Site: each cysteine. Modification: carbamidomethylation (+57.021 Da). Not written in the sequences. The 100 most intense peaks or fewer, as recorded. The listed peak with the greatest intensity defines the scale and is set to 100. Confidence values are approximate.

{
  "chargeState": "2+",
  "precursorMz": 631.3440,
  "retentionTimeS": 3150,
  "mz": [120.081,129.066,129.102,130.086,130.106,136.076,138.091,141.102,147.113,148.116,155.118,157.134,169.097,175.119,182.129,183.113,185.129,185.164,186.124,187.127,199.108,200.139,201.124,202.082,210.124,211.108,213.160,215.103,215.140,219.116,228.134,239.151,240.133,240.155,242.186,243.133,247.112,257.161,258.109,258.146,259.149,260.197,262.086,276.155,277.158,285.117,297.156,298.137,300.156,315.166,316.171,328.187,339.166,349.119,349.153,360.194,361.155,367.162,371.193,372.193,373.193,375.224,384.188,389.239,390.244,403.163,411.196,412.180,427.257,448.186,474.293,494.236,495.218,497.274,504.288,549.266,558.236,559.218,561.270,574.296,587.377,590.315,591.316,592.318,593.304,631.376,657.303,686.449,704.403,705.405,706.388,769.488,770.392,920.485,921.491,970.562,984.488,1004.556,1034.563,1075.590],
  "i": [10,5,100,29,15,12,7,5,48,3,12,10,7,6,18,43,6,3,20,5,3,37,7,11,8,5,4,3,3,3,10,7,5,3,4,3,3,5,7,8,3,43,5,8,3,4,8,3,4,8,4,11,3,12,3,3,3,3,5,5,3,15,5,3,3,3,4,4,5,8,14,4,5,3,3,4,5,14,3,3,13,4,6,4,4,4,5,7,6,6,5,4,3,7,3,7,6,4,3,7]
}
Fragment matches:
  147.11 y1
  260.20 y2
  375.22 y3
  474.29 y4
  587.38 y5
  686.45 y6
  1034.56 y9
  228.13 b2
  315.17 b3
  129.10 y1-H2O
  130.09 y1-NH3
  242.19 y2-H2O
  769.49 y7-CH4SO
  970.56 y9-CH4SO
  210.12 b2-H2O
  211.11 b2-NH3
  297.16 b3-H2O
  298.14 b3-NH3
  411.20 b4-H2O
  412.18 b4-NH3
  558.24 b5-H2O
  559.22 b5-NH3
  657.30 b6-H2O
  770.39 b7-H2O
  984.49 b9-H2O
  200.14 a2
  328.19 internal IVD
  349.12 internal SNM[Oxidation]
  360.19 internal M[Oxidation]VI
  361.16 internal NM[Oxidation]V
  427.26 internal VIVD
  448.19 internal VSNM[Oxidation]
  130.11 y1-H2O 13C
  148.12 y1 13C
  316.17 b3 13C
Sequence: QVSNM[Oxidation]VIVDIK - 99%
PTMs: oxidation on M5
Monoisotopic mass: 1260.6748 Da
Precursor mass error: -1.1 ppm
Bond coverage: 8 of 10
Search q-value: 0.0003
Measured neutral mass: 1260.673 Da
Residues the ladder does not order: Q1-V2, N4-M5

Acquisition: Digestion enzyme: trypsin. Instrument | Q Exactive.